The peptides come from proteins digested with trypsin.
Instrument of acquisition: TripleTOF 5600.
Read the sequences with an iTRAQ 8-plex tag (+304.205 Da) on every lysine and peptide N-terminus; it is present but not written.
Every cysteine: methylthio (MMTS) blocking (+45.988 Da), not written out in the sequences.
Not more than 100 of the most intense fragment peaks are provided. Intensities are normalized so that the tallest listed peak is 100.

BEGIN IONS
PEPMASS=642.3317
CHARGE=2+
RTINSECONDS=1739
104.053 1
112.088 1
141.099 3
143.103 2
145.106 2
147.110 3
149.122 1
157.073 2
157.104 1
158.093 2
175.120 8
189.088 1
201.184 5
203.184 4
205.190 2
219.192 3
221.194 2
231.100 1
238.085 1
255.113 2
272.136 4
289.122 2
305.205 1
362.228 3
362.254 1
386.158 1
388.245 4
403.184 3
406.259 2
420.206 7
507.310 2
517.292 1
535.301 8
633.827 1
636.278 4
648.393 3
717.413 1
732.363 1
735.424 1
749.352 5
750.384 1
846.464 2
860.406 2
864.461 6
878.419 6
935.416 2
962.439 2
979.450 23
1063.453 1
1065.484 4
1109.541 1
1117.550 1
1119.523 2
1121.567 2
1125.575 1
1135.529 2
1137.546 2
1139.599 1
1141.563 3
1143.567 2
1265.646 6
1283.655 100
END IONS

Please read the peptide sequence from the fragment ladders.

At charge 2+, a precursor m/z of 642.3317 gives a neutral mass of 1282.649 Da.

Start at 19.018 (water plus a proton) and follow the y series from the C-terminus:
y1 175.120: +156.102 = R
y3 420.206: +245.086 = a gap (could be M + N, in either order)
y5 636.278: +216.072 = a gap (could be D + T, or E + S, in either order)
y6 749.352: +113.074 = L/I
Step from the final y ion to the whole peptide (MH+): 534.30 = a gap (could be E + T, or M + V, after taking off the terminal +304.21, in either order)

Series: b; read from: N-terminus; start: a proton (1.007):
b1 406.259: +405.252 = T with the terminal +304.21
b2 535.301: +129.042 = E
b3 648.393: +113.092 = L/I
b4 735.424: +87.031 = S
b5 864.461: +129.037 = E
b7 1109.541: +245.080 = a gap (could be M + N, in either order)
Delta mass, final b ion to full peptide (MH+ minus water): 156.10 = R

Partial sequence: TELSE<245.080>R. I and L are not distinguished.

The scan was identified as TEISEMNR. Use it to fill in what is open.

245.080: MN, 245.083 by calculation
Total: 1282.649 Da calculated, 1282.649 Da from the precursor.

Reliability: 0.99
Explained peaks: {"175.120": "y1 +R", "420.206": "y3 +MN", "636.278": "y5 +SE", "749.352": "y6 +I", "878.419": "y7 +E", "406.259": "b1 +T", "535.301": "b2 +E", "648.393": "b3 +I", "735.424": "b4 +S", "864.461": "b5 +E", "1109.541": "b7 +MN", "158.093": "y1-NH3", "272.136": "y2-NH3", "860.406": "y7-H2O", "517.292": "b2-H2O", "717.413": "b4-H2O", "846.464": "b5-H2O", "507.310": "a2", "633.827": "parent-NH3^2", "1283.655": "parent", "104.053": "imm(M)", "112.088": "imm(R-NH3)"}